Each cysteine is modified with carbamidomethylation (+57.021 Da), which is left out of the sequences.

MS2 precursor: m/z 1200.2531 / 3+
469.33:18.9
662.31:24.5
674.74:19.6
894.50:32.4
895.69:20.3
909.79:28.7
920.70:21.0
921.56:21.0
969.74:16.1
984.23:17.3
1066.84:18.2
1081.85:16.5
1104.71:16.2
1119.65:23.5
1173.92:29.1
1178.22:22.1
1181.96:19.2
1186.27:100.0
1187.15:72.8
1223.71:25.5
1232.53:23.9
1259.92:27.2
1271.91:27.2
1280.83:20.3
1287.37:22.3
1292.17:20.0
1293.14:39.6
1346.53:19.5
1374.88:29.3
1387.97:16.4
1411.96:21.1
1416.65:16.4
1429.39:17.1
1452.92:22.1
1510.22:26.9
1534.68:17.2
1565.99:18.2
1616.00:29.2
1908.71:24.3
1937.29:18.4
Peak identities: 662.31: y5, 1232.53: y21(2+), 1452.92: y25(2+), 1565.99: y27(2+), 469.33: b4, 1411.96: b25(2+)
Top hit: [+43.0058]-ALQLILDVLNPETSEDENDRVVVTDDSDERR
Posterior probability: 0.35
Precursor neutral mass: 3597.737 Da

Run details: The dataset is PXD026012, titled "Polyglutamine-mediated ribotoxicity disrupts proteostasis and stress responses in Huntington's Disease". Species listed for the study: Homo sapiens and Mus musculus. Sample conditions: method: CID, ion trap MS/MS peak list (MaxQuant). Protein cleavage by trypsin. Fragment masses are of low resolution, good to about 0.5 m/z.